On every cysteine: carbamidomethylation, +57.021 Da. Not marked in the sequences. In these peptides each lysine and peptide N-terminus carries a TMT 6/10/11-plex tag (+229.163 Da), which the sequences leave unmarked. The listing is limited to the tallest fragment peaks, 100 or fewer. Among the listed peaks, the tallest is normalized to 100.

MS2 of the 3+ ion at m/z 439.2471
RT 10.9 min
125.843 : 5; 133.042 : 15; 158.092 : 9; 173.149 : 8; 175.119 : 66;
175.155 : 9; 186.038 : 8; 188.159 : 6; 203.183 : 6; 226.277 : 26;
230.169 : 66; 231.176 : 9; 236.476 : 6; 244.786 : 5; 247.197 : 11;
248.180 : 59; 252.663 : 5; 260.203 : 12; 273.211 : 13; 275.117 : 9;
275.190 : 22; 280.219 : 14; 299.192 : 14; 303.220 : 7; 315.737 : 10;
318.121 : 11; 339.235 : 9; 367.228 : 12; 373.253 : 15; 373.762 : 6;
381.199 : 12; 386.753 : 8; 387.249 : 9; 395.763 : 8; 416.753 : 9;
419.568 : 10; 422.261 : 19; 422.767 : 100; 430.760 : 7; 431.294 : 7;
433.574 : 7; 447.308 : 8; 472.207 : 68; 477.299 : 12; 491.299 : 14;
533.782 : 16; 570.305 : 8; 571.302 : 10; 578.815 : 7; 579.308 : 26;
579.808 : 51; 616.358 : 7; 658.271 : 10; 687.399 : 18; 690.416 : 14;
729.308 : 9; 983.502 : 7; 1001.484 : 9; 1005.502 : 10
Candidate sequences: {"KAADHCR": 0.98}
PTMs: only the fixed ones
Molecular formula: C49[13C]8H96N16[15N]2O15S
Precursor mass error: -2.9 ppm
Share of listed intensity explained: 38%
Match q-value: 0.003
Organism: Homo sapiens
Measured neutral mass: 1314.719 Da
Fragment ions: b4++ (422.767), y3 (472.207), y1 (175.119), cleaved tag (230.169), C(cam) immonium (133.042), b5++ (491.299), y2-NH3 (318.121), y5 (658.271), y1-NH3 (158.092), y6 (729.308), prec-NH3+++ (433.574)

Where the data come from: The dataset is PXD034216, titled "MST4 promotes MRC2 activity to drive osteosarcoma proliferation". Organism(s): Homo sapiens. Sample details: strain: SaOS-2; material: osteosarcoma cells; tmt mix: MST4 overexpression and empty vector control, three replicates each. Digestion was done with trypsin. Fragmentation: HCD; instrument: Orbitrap Fusion.